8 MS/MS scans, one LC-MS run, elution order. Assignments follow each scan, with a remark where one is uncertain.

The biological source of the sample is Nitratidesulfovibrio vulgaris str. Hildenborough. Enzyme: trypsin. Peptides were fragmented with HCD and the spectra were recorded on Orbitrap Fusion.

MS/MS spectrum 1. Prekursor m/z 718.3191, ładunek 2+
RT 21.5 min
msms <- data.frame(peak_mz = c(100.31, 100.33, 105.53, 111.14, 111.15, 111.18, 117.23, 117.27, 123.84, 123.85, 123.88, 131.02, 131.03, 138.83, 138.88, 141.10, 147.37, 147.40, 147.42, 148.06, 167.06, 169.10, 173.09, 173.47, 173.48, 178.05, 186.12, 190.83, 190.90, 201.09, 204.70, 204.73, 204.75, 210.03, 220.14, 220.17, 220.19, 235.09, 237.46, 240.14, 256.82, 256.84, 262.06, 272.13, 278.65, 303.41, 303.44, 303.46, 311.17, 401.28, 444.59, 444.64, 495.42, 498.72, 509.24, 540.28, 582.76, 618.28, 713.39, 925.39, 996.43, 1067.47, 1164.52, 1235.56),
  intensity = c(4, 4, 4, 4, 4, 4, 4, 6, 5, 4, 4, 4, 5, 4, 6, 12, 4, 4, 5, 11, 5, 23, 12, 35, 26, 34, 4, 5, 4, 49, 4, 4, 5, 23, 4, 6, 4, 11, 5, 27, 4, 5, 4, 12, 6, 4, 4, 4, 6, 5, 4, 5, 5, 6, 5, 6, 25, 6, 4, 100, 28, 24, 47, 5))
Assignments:
- 141.10: internal AP-CO
- 148.06: y1
- 169.10: internal AP
- 173.09: a2
- 201.09: b2
- 235.09: y2
- 240.14: internal APA
- 272.13: b3
- 311.17: internal APAA
- 925.39: y9
- 996.43: y10
- 1067.47: y11
- 1164.52: y12
- 1235.56: y13
Best hit: AEAPAAPQAAETASE with a sodium ion in place of a proton (+21.982 Da) (unlocalised)
ID confidence: very likely
Neutral mass: 1434.624 Da

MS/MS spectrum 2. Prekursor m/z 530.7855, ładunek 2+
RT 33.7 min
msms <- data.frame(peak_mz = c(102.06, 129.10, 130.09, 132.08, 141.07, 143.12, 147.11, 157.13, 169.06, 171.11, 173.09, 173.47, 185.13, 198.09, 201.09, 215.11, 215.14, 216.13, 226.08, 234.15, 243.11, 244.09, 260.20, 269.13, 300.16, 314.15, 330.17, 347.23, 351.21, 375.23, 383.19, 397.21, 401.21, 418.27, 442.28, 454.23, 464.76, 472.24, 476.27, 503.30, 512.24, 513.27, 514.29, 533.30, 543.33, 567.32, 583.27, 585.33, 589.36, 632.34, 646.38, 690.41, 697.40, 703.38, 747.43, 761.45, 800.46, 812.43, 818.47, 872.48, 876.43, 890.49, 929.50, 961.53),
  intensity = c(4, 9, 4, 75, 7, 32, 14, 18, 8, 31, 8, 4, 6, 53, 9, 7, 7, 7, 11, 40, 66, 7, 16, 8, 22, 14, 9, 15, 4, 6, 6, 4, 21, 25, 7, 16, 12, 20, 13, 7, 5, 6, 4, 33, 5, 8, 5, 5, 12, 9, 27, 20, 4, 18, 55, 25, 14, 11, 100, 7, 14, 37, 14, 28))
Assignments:
- 129.10: y1-H2O
- 130.09: y1-NH3
- 147.11: y1
- 157.13: internal AI-CO
- 173.09: internal AT
- 185.13: internal AI
- 215.11: a2
- 215.14: internal TL
- 216.13: y2-H2O
- 226.08: b2-NH3
- 234.15: y2
- 243.11: b2
- 300.16: internal LDA
- 314.15: b3
- 330.17: internal TLD
- 347.23: y3
- 401.21: internal ATLD
- 418.27: y4
- 464.76: y9-H2O 2+
- 533.30: y5
- 646.38: y6
- 747.43: y7
- 800.46: y8-H2O
- 818.47: y8
- 929.50: y9-NH3
Best hit: [Carbamidomethyl]-GQATLDAISK
ID confidence: likely
Neutral mass: 1059.556 Da

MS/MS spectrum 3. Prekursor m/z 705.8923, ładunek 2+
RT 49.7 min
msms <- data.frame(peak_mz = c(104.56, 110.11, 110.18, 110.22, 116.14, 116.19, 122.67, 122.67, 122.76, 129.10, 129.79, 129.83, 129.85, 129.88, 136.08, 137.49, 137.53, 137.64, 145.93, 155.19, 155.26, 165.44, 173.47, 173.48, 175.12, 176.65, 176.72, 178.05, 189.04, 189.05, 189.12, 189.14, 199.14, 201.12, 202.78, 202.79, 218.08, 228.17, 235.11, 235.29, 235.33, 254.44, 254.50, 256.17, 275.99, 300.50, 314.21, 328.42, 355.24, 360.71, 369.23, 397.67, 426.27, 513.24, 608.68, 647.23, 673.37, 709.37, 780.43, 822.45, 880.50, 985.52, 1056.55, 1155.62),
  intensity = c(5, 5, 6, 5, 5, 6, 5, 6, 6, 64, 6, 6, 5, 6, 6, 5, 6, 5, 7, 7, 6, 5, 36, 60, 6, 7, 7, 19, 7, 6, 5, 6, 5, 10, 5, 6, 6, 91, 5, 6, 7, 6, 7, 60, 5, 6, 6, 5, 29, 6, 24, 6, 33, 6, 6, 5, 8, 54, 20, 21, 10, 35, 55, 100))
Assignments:
- 129.10: a1
- 136.08: immonium Y
- 175.12: y1
- 199.14: internal VV
- 228.17: a2
- 235.11: internal AY
- 256.17: b2
- 355.24: b3
- 369.23: y3
- 426.27: b4
- 709.37: y6
- 822.45: y7
- 985.52: y8
- 1056.55: y9
- 1155.62: y10
Best hit: [Carbamidomethyl]-VVVAYIPNEPPR
ID confidence: toss-up
Neutral mass: 1409.770 Da

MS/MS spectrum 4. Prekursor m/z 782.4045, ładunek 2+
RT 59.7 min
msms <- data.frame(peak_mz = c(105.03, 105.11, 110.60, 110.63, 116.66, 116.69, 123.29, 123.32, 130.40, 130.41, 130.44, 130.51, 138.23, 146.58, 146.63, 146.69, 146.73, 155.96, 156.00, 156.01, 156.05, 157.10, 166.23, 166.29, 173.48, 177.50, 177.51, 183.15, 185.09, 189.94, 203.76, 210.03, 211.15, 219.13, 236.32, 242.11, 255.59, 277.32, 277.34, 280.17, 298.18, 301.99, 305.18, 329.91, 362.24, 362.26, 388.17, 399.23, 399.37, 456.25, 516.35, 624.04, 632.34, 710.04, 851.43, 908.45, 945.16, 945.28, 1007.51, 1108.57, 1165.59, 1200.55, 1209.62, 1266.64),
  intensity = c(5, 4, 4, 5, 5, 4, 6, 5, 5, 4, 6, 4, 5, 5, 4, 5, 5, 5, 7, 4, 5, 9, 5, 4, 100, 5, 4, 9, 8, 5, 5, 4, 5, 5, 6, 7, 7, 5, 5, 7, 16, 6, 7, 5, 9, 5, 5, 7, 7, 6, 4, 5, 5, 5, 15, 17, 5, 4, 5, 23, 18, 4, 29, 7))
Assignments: none made
Best hit: no reliable match
Neutral mass: 1562.794 Da

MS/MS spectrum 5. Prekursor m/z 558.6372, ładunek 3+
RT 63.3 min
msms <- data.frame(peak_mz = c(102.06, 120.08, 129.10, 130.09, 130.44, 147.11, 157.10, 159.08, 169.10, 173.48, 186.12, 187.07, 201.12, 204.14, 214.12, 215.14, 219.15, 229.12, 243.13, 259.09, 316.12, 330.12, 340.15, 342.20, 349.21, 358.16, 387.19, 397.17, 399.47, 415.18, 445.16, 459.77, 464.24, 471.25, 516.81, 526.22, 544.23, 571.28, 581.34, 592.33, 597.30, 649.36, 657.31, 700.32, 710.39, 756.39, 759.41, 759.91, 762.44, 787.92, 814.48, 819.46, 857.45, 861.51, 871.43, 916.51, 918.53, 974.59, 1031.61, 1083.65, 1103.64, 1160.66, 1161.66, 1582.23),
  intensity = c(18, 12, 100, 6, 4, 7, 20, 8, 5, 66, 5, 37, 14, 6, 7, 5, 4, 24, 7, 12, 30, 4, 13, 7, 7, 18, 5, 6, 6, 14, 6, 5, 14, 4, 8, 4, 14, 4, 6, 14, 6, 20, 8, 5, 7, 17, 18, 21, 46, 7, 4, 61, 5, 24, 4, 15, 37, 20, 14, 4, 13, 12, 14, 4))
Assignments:
- 102.06: immonium E
- 129.10: a2
- 130.09: y1-NH3
- 147.11: y1
- 157.10: b2
- 159.08: internal GE-CO
- 187.07: internal GE
- 201.12: internal EV-CO
- 215.14: internal EI-CO
- 229.12: internal EV
- 243.13: internal EI
- 259.09: internal EE
- 316.12: internal GEE
- 340.15: internal EEV-H2O
- 342.20: internal VEI
- 349.21: y3
- 358.16: internal EEV
- 387.19: a4
- 397.17: b4-H2O
- 415.18: b4
- 459.77: y8 2+
- 464.24: y4
- 649.36: y5
- 756.39: b7
- 759.41: y13 2+
- 759.91: y13 2+ 13C
- 762.44: y6
- 787.92: y14 2+
- 819.46: y7
- 918.53: y8
- 1031.61: y9
- 1160.66: y10
- 1161.66: y10 13C
Best hit: VGEEVEIVGIK[Carbamidomethyl]DTTK
ID confidence: likely
Neutral mass: 1672.890 Da

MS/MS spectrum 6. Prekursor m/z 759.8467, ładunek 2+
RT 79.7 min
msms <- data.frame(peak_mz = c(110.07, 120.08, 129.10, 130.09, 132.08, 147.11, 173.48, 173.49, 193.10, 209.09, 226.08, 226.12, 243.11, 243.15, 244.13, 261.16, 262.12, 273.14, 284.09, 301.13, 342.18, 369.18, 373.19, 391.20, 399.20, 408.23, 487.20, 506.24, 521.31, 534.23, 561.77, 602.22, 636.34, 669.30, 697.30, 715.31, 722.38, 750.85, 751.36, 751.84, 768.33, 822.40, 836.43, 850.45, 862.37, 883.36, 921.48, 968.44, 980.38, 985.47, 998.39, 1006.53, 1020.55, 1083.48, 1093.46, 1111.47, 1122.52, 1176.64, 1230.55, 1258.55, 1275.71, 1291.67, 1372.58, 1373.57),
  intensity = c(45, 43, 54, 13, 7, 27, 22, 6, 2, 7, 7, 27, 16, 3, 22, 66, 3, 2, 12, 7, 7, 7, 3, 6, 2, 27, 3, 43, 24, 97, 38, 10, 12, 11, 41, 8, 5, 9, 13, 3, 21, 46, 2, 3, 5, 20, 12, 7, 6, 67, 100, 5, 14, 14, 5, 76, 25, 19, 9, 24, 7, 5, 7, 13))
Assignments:
- 110.07: immonium H
- 120.08: immonium F
- 129.10: y1-H2O
- 130.09: y1-NH3
- 147.11: y1
- 243.15: y2-H2O
- 244.13: y2-NH3
- 261.16: y2
- 262.12: internal FN
- 273.14: internal HY-CO
- 284.09: b3
- 301.13: internal HY
- 391.20: y3-NH3
- 408.23: y3
- 487.20: internal HYAD
- 506.24: a5
- 521.31: y4
- 534.23: b5
- 561.77: y9 2+
- 636.34: y5
- 669.30: a6
- 697.30: b6
- 750.85: parent-H2O 2+
- 751.36: y6
- 768.33: b7
- 822.40: y7
- 883.36: b8
- 968.44: y8-NH3
- 980.38: b9-H2O
- 985.47: y8
- 998.39: b9
- 1083.48: a10
- 1093.46: b10-H2O
- 1111.47: b10
- 1122.52: y9
- 1230.55: a11
- 1258.55: b11
- 1372.58: b12
Best hit: EN[Ammonia-loss]GLHYADDLFNK
ID confidence: toss-up
Neutral mass: 1517.679 Da

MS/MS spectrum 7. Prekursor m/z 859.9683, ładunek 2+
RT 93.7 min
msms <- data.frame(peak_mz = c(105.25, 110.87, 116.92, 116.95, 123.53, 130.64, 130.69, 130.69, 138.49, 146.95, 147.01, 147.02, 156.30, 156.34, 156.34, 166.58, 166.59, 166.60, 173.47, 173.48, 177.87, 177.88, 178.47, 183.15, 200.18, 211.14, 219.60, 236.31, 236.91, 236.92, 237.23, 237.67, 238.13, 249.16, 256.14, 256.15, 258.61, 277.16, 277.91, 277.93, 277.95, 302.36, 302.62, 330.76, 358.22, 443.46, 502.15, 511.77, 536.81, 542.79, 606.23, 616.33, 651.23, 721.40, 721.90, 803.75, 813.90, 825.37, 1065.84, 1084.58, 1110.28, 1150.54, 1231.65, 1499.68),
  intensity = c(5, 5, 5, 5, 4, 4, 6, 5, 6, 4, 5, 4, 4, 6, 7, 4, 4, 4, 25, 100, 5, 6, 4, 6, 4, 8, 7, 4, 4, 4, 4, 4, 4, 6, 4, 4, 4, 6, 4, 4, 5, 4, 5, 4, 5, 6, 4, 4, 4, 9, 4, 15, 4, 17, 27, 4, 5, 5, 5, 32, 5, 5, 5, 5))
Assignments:
- 249.16: a2
- 277.16: b2
- 542.79: y9 2+
- 616.33: y10 2+
- 721.40: y12 2+
- 721.90: y12 2+ 13C
- 1084.58: y9
- 1231.65: y10
Best hit: YLPIFPQEAELNRK isolated at M+1
ID confidence: toss-up
Neutral mass: 1717.922 Da (M+1 peak)

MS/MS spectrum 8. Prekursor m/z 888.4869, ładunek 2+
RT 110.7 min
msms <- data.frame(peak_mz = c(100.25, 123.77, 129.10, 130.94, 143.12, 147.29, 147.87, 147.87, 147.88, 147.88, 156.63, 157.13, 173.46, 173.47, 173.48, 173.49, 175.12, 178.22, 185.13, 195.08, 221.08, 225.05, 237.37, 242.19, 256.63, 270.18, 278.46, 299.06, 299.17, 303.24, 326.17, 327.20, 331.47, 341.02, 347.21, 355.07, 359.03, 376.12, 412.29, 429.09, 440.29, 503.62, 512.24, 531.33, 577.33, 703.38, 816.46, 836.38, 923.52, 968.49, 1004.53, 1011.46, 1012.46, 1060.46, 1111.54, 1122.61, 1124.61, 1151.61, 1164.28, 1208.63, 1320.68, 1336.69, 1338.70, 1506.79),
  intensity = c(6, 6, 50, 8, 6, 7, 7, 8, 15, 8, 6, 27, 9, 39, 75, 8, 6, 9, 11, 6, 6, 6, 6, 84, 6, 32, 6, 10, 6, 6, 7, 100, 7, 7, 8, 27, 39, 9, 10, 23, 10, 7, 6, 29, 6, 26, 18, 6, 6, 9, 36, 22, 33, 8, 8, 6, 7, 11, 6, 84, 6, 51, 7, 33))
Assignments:
- 129.10: a1
- 157.13: internal AL-CO
- 175.12: y1
- 185.13: internal AL
- 242.19: a2
- 270.18: b2
- 299.17: internal GIQ
- 327.20: b3
- 347.21: y3
- 412.29: a4
- 440.29: b4
- 531.33: y5
- 703.38: y7
- 816.46: y8
- 1004.53: y10
- 1151.61: y11
- 1208.63: y12
- 1336.69: y13
- 1506.79: y15
Best hit: [Carbamidomethyl]-VLGIQGFSTLGDALTAR
ID confidence: likely
Neutral mass: 1774.959 Da